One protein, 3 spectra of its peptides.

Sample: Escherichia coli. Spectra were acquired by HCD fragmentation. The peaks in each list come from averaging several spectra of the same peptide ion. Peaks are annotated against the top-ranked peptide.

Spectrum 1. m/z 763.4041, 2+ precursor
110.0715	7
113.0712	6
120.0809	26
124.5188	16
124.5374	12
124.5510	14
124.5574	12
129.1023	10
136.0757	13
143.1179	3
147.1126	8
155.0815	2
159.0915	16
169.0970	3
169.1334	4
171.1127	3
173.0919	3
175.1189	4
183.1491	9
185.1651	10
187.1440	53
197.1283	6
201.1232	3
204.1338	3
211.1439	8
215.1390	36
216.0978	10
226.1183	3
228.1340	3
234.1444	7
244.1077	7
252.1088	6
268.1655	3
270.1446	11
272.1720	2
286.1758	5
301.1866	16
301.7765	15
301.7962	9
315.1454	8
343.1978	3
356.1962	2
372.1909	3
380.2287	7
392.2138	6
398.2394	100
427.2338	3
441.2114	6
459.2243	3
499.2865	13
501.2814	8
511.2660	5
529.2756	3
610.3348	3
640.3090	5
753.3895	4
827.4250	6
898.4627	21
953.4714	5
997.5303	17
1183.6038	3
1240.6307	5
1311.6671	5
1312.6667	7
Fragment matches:
- y(1) +K, 147.1126
- y(2) +G, 204.1338
- y(3) +P, 301.1866
- y(4) +P, 398.2394
- y(5) +T, 499.2865
- y(8) +NDV, 827.4250
- y(9) +A, 898.4627
- y(10) +V, 997.5303
- y(11) +W, 1183.6038
- y(12) +G, 1240.6307
- y(13) +A, 1311.6671
- b(2) +TL, 215.1390
- b(3) +A, 286.1758
- b(4) +G, 343.1978
- b(5) +W, 529.2756
- y(1)-H2O, 129.1023
- y(4)-H2O, 380.2287
- b(2)-H2O, 197.1283
- b(3)-H2O, 268.1655
- b(5)-H2O, 511.2660
- b(6)-H2O, 610.3348
- a(2), 187.1440
- a(5), 501.2814
- internal VA-CO, 143.1179
- internal PG, 155.0815
- internal VA, 171.1127
- internal VT, 201.1232
- internal GW, 244.1077
- internal AGW, 315.1454
- immonium W, 159.0915
- y(13) M+1, 1312.6667
Proposed sequence: TLAGWVANDVTPPGK, 99%

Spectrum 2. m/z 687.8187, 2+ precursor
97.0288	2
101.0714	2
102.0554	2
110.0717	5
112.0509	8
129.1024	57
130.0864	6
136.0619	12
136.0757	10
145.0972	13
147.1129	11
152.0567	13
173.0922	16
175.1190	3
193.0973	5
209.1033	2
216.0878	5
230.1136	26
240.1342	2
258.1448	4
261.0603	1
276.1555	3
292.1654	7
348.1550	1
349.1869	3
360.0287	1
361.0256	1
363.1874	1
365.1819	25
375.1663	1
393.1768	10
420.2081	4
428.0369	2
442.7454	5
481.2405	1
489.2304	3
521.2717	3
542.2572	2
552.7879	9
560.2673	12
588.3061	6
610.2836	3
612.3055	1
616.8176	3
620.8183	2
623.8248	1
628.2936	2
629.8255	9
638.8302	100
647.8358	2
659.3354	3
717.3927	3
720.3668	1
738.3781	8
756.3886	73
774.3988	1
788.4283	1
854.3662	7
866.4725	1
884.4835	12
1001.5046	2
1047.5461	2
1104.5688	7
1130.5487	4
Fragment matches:
- y(1) +K, 147.1129
- y(2) +E, 276.1555
- y(3) +S, 363.1874
- y(4) +G, 420.2081
- y(8), 854.3662
- b(2) +TA, 173.0922
- b(3) +G, 230.1136
- b(4) +Y, 393.1768
- b(5) +K, 521.2717
- b(7) +PV, 717.3927
- b(8) +A, 788.4283
- y(1)-H2O, 129.1024
- y(1)-NH3, 130.0864
- y(2)-H2O, 258.1448
- y(5)-H3PO4, 489.2304
- y(6)-H3PO4, 560.2673
- y(7)-H3PO4, 659.3354
- y(8)-H3PO4, 756.3886
- y(9)-H3PO4, 884.4835
- y(9)-H3PO4^2+, 442.7454
- y(10)-H3PO4, 1047.5461
- y(11)-H3PO4, 1104.5688
- y(11)-H3PO4^2+, 552.7879
- y(12)-H3PO4^2+, 588.3061
- y(12)-H2O^2+, 628.2936
- b(4)-H2O, 375.1663
- b(11)-H3PO4, 1001.5046
- b(12)-H3PO4, 1130.5487
- a(2), 145.0972
- a(4), 365.1819
- precursor-H3PO4^2+, 638.8302
- internal YK, 292.1654
- internal GYK, 349.1869
- immonium E, 102.0554
- immonium Y, 136.0757
Proposed sequence: TAGYKPVAS[Phospho]GSEK, 98%

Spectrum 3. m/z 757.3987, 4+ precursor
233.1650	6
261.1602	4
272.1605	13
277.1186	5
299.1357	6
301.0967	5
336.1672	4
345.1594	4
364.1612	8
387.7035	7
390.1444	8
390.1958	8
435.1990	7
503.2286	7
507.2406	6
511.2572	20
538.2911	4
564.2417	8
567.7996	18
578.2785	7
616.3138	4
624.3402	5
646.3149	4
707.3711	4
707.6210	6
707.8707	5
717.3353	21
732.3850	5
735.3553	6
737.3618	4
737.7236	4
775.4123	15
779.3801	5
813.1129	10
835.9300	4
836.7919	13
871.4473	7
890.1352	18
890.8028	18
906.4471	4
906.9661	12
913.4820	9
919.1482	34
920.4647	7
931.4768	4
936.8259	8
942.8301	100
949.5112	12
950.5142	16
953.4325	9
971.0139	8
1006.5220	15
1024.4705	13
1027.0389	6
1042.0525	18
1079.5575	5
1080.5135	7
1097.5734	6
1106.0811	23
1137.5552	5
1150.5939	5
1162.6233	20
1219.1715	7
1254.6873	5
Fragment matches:
- y(5), 507.2406
- y(6) +A, 578.2785
- y(8)^2+ +PV, 387.7035
- y(16)^2+, 835.9300
- y(17)^2+ +A, 871.4473
- y(18)^2+ +A, 906.9661
- y(19)^2+ +K, 971.0139
- y(21)^2+ +AA, 1042.0525
- y(22)^2+ +Q, 1106.0811
- y(22)^3+, 737.7236
- y(23)^2+ +L, 1162.6233
- y(23)^3+, 775.4123
- y(24)^2+ +L, 1219.1715
- y(24)^3+, 813.1129
- y(25)^2+ +A, 1254.6873
- y(25)^3+, 836.7919
- y(26)^3+ +C[Carbamidomethyl], 890.1352
- y(27)^3+ +S, 919.1482
- y(28)^3+ +A, 942.8301
- y(28)^4+, 707.3711
- b(3) +TVA, 272.1605
- y(22)-NH3^2+, 1097.5734
- internal C[Carbamidomethyl]AL, 345.1594
- internal ASC[Carbamidomethyl]A, 390.1444
- y(28)^4+ M+1, 707.6210
- y(28)^4+ M+2, 707.8707
Proposed sequence: TVASC[Carbamidomethyl]ALLQAAKAAGYRTAGYKPVASGSEK, 99%

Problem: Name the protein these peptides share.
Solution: ATP-dependent dethiobiotin synthetase BioD 1 (bioD1, P13000).

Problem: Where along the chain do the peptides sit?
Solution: TVASCALLQAAKAAGYRTAGYKPVASGSEK (17-46), TAGYKPVASGSEK (34-46), TLAGWVANDVTPPGK (169-183).

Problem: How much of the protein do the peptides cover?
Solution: 45 of 225 residues (20%).